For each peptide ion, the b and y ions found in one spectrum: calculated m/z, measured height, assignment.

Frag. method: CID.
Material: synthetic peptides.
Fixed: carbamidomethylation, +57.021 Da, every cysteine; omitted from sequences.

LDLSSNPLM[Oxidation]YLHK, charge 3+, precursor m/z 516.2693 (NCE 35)
147.113 [1] <y1>
199.132 [1] <y3²⁺>
229.118 [18] <b2>
280.663 [1] <y4²⁺>
284.172 [1] <y2>
342.202 [4] <b3>
354.181 [1] <y5²⁺>
397.256 [1] <y3>
429.234 [3] <b4>
459.249 [5] <y7²⁺>
516.266 [1] <b5>
516.271 [1] <y8²⁺>
559.787 [39] <y9²⁺>
560.319 [39] <y4>
603.303 [35] <y10²⁺>
630.309 [1] <b6>
659.845 [100] <y11²⁺>
700.848 [1] <b12²⁺>
707.354 [2] <y5>
717.358 [51] <y12²⁺>
727.362 [1] <b7>
820.439 [1] <y6>
840.446 [1] <b8>
917.491 [2] <y7>
987.482 [1] <b9>
1031.534 [1] <y8>
1118.566 [1] <y9>
1150.545 [1] <b10>
1205.598 [1] <y10>

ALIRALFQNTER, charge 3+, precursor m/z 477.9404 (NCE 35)
175.119 [1] <y1>
185.128 [10] <b2>
203.108 [1] <y3²⁺>
227.660 [1] <b4²⁺>
260.130 [1] <y4²⁺>
263.179 [1] <b5²⁺>
298.213 [1] <b3>
304.162 [4] <y2>
319.721 [13] <b6²⁺>
324.159 [7] <y5²⁺>
393.255 [14] <b7²⁺>
397.693 [14] <y6²⁺>
405.209 [7] <y3>
454.235 [5] <y7²⁺>
454.314 [5] <b4>
457.285 [32] <b8²⁺>
489.754 [1] <y8²⁺>
514.306 [5] <b9²⁺>
519.252 [25] <y4>
525.351 [3] <b5>
564.830 [5] <b10²⁺>
567.804 [12] <y9²⁺>
624.346 [100] <y10²⁺>
629.351 [3] <b11²⁺>
638.435 [15] <b6>
647.311 [13] <y5>
680.888 [2] <y11²⁺>
785.503 [9] <b7>
794.379 [12] <y6>
907.463 [1] <y7>
913.562 [2] <b8>
978.500 [1] <y8>
1027.605 [1] <b9>

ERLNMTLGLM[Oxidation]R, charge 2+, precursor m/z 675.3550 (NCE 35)
286.151 [14] <b2>
303.176 [1] <y5²⁺>
322.154 [3] <y2>
373.187 [1] <b6²⁺>
399.235 [4] <b3>
419.220 [2] <y7²⁺>
435.238 [3] <y3>
458.239 [2] <b8²⁺>
476.241 [2] <y8²⁺>
492.260 [18] <y4>
513.278 [6] <b4>
514.781 [7] <b9²⁺>
532.783 [3] <y9²⁺>
588.299 [4] <b10²⁺>
605.344 [12] <y5>
610.834 [100] <y10²⁺>
706.392 [16] <y6>
745.366 [8] <b6>
837.432 [11] <y7>
858.450 [24] <b7>
915.472 [14] <b8>
951.475 [12] <y8>
1028.556 [26] <b9>
1064.559 [21] <y9>
1175.591 [18] <b10>
1220.660 [1] <y10>

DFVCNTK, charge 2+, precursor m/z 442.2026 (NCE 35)
147.113 [1] <y1>
248.160 [1] <y2>
261.621 [1] <y4²⁺>
263.103 [53] <b2>
311.155 [6] <y5²⁺>
362.171 [30] <b3>
362.203 [30] <y3>
384.689 [3] <y6²⁺>
522.202 [66] <b4>
522.234 [66] <y4>
621.302 [100] <y5>
636.245 [1] <b5>
737.292 [1] <b6>

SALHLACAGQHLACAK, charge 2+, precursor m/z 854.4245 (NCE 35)
272.160 [2] <b3>
378.181 [15] <y3>
409.219 [25] <b4>
441.219 [1] <b9²⁺>
449.218 [23] <y4>
478.243 [1] <y9²⁺>
505.248 [3] <b10²⁺>
522.303 [42] <b5>
558.258 [4] <y10²⁺>
562.302 [16] <y5>
573.777 [4] <b11²⁺>
593.341 [35] <b6>
630.319 [10] <b12²⁺>
650.318 [11] <y12²⁺>
699.361 [27] <y6>
718.848 [67] <y13²⁺>
745.853 [44] <b14²⁺>
753.371 [22] <b7>
775.390 [21] <y14²⁺>
781.372 [19] <b15²⁺>
824.408 [32] <b8>
827.419 [16] <y7>
881.430 [7] <b9>
884.441 [44] <y8>
955.478 [30] <y9>
1009.488 [24] <b10>
1115.508 [59] <y10>
1146.547 [18] <b11>
1186.546 [100] <y11>
1259.631 [28] <b12>
1299.630 [47] <y12>
1330.668 [24] <b13>
1436.689 [4] <y13>
1490.699 [3] <b14>
1549.773 [1] <y14>
1561.736 [2] <b15>

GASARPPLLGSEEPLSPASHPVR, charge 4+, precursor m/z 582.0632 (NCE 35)
170.105 [1] <y4³⁺>
175.119 [1] <y1>
186.124 [1] <y3²⁺>
199.115 [2] <y5³⁺>
216.098 [1] <b3>
255.145 [1] <y7³⁺>
274.187 [1] <y2>
284.156 [1] <y8³⁺>
287.135 [1] <b4>
298.169 [1] <y5²⁺>
319.174 [1] <b7²⁺>
321.851 [2] <y9³⁺>
333.688 [1] <y6²⁺>
354.201 [10] <y10³⁺>
371.240 [2] <y3>
375.716 [3] <b8²⁺>
382.214 [5] <y7²⁺>
397.216 [2] <y11³⁺>
425.730 [8] <y8²⁺>
432.259 [17] <b9²⁺>
440.230 [3] <y12³⁺>
443.236 [4] <b5>
460.769 [8] <b10²⁺>
469.241 [7] <y13³⁺>
482.272 [11] <y9²⁺>
488.248 [8] <y14³⁺>
504.285 [10] <b11²⁺>
508.299 [3] <y4>
525.942 [16] <y15³⁺>
530.799 [100] <y10²⁺>
540.289 [4] <b6>
568.807 [27] <b12²⁺>
595.320 [12] <y11²⁺>
595.331 [12] <y5>
595.988 [14] <y17³⁺>
628.339 [11] <y18³⁺>
633.328 [49] <b13²⁺>
637.342 [2] <b7>
652.338 [9] <b20³⁺>
659.841 [18] <y12²⁺>
666.368 [5] <y6>
680.373 [7] <y19³⁺>
681.854 [3] <b14²⁺>
703.357 [17] <y13²⁺>
717.711 [1] <b22³⁺>
731.868 [37] <y14²⁺>
733.062 [55] <y21³⁺>
738.396 [7] <b15²⁺>
750.426 [10] <b8>
756.741 [4] <y22³⁺>
763.421 [3] <y7>
788.410 [4] <y15²⁺>
830.439 [1] <b17²⁺>
850.453 [1] <y8>
863.510 [6] <b9>
909.473 [1] <b19²⁺>
920.531 [3] <b10>
963.537 [1] <y9>
1007.563 [1] <b11>
1026.529 [1] <b21²⁺>
1055.574 [1] <y20²⁺>
1060.590 [1] <y10>
1076.063 [1] <b22²⁺>
1136.606 [1] <b12>
1189.632 [1] <y11>
1265.648 [1] <b13>

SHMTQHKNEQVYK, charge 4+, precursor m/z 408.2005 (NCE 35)
147.113 [11] <y1>
178.573 [2] <b3²⁺>
205.126 [2] <y3²⁺>
225.098 [42] <b2>
229.097 [4] <b4²⁺>
269.155 [2] <y4²⁺>
284.138 [5] <b7³⁺>
293.126 [6] <b5²⁺>
303.499 [1] <y7³⁺>
310.176 [33] <y2>
349.186 [29] <y8³⁺>
356.139 [12] <b3>
361.656 [22] <b6²⁺>
365.166 [11] <b9³⁺>
390.698 [64] <y6²⁺>
391.872 [18] <y9³⁺>
409.245 [1] <y3>
425.554 [18] <y10³⁺>
425.703 [18] <b7²⁺>
440.875 [7] <b11³⁺>
454.745 [20] <y7²⁺>
457.186 [17] <b4>
469.235 [100] <y11³⁺>
482.725 [12] <b8²⁺>
495.230 [23] <b12³⁺>
514.921 [37] <y12³⁺>
523.275 [84] <y8²⁺>
537.303 [5] <y4>
585.245 [9] <b5>
587.304 [2] <y9²⁺>
611.275 [16] <b10²⁺>
637.828 [12] <y10²⁺>
660.809 [20] <b11²⁺>
666.346 [4] <y5>
722.304 [2] <b6>
780.389 [3] <y6>
850.399 [1] <b7>
908.484 [1] <y7>
1045.542 [1] <y8>

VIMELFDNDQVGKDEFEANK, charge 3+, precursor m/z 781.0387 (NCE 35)
261.156 [2] <y2>
332.193 [1] <y3>
344.200 [1] <b3>
369.177 [1] <y6²⁺>
461.235 [1] <y4>
473.243 [5] <b4>
490.738 [1] <y8²⁺>
519.249 [4] <y9²⁺>
568.783 [2] <y10²⁺>
586.327 [5] <b5>
608.304 [1] <y5>
632.812 [1] <y11²⁺>
690.326 [1] <y12²⁺>
733.395 [5] <b6>
737.346 [1] <y6>
745.371 [1] <b13²⁺>
802.885 [1] <b14²⁺>
804.860 [17] <y14²⁺>
848.422 [2] <b7>
852.373 [3] <y7>
867.406 [1] <b15²⁺>
878.395 [54] <y15²⁺>
934.937 [28] <y16²⁺>
940.940 [1] <b16²⁺>
962.465 [1] <b8>
980.468 [1] <y8>
1005.462 [1] <b17²⁺>
1037.490 [1] <y9>
1064.978 [100] <y18²⁺>
1077.492 [1] <b9>
1136.558 [1] <y10>
1205.551 [1] <b10>
1264.617 [1] <y11>
1304.619 [1] <b11>
1361.641 [1] <b12>
1379.644 [1] <y12>
1608.714 [1] <y14>
1868.866 [1] <y16>

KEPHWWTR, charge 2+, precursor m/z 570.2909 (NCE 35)
175.119 [9] <y1>
258.145 [6] <b2>
276.167 [3] <y2>
355.198 [1] <b3>
393.196 [25] <y5²⁺>
432.711 [4] <b6²⁺>
441.722 [66] <y6²⁺>
462.246 [11] <y3>
483.235 [4] <b7²⁺>
506.243 [20] <y7²⁺>
648.325 [22] <y4>
678.336 [3] <b5>
785.384 [6] <y5>
864.415 [2] <b6>
882.437 [100] <y6>
965.463 [12] <b7>
1011.480 [18] <y7>

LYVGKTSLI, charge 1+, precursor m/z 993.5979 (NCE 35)
376.223 [3] <b3>
433.245 [2] <b4>
433.266 [2] <y4>
561.340 [16] <b5>
561.361 [16] <y5>
618.382 [13] <y6>
662.387 [25] <b6>
717.451 [12] <y7>
749.419 [18] <b7>
862.503 [100] <b8>
880.514 [5] <y8>

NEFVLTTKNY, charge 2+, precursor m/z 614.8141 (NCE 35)
182.081 [10] <y1>
244.093 [25] <b2>
296.124 [62] <y2>
370.203 [1] <y6²⁺>
391.161 [68] <b3>
419.737 [1] <y7²⁺>
424.219 [20] <y3>
467.256 [12] <b8²⁺>
490.230 [55] <b4>
493.271 [4] <y8²⁺>
524.277 [68] <b9²⁺>
525.267 [89] <y4>
603.314 [32] <b5>
626.314 [48] <y5>
704.361 [23] <b6>
739.398 [86] <y6>
805.409 [27] <b7>
838.467 [38] <y7>
933.504 [100] <b8>
985.535 [41] <y8>
1047.547 [52] <b9>
1114.578 [1] <y9>

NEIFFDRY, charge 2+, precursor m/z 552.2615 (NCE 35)
182.081 [3] <y1>
244.093 [36] <b2>
338.182 [3] <y2>
357.177 [66] <b3>
374.177 [1] <y5²⁺>
430.719 [2] <y6²⁺>
453.209 [14] <y3>
461.725 [12] <b7²⁺>
495.240 [1] <y7²⁺>
504.245 [16] <b4>
600.278 [32] <y4>
651.314 [5] <b5>
747.346 [100] <y5>
766.341 [2] <b6>
860.430 [56] <y6>
922.442 [10] <b7>
989.473 [1] <y7>

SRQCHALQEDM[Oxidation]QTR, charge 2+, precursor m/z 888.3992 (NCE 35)
276.167 [1] <y2>
372.199 [2] <b3>
404.225 [1] <y3>
427.208 [1] <b7²⁺>
491.238 [1] <b8²⁺>
532.230 [2] <b4>
551.261 [42] <y4>
554.259 [1] <y9²⁺>
555.759 [1] <b9²⁺>
613.273 [1] <b10²⁺>
622.788 [1] <y10²⁺>
666.288 [9] <y5>
669.289 [3] <b5>
740.326 [3] <b6>
795.330 [1] <y6>
801.343 [1] <b13²⁺>
844.883 [1] <y13²⁺>
853.410 [7] <b7>
923.389 [2] <y7>
981.468 [3] <b8>
1036.473 [3] <y8>
1107.510 [3] <y9>
1110.511 [19] <b9>
1225.538 [100] <b10>
1244.569 [3] <y10>
1372.573 [1] <b11>
1404.599 [1] <y11>
1500.632 [1] <b12>
1532.658 [1] <y12>
1601.679 [1] <b13>

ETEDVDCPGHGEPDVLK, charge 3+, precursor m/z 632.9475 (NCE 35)
231.098 [1] <b2>
260.197 [1] <y2>
286.176 [1] <y5²⁺>
359.265 [1] <y3>
360.140 [1] <b3>
447.738 [1] <y8²⁺>
474.292 [1] <y4>
475.167 [1] <b4>
476.248 [1] <y9²⁺>
524.775 [11] <y10²⁺>
570.717 [1] <b10²⁺>
571.345 [2] <y5>
574.235 [2] <b5>
599.227 [1] <b11²⁺>
604.790 [25] <y11²⁺>
662.304 [100] <y12²⁺>
689.262 [1] <b6>
700.388 [1] <y6>
711.838 [13] <y13²⁺>
712.275 [13] <b13²⁺>
757.409 [1] <y7>
769.351 [7] <y14²⁺>
769.789 [9] <b14²⁺>
819.323 [1] <b15²⁺>
833.872 [8] <y15²⁺>
849.293 [1] <b7>
875.865 [1] <b16²⁺>
884.396 [1] <y16²⁺>
894.468 [1] <y8>
946.346 [1] <b8>
951.489 [1] <y9>
1003.367 [1] <b9>
1048.542 [1] <y10>
1326.490 [1] <b12>
1423.543 [1] <b13>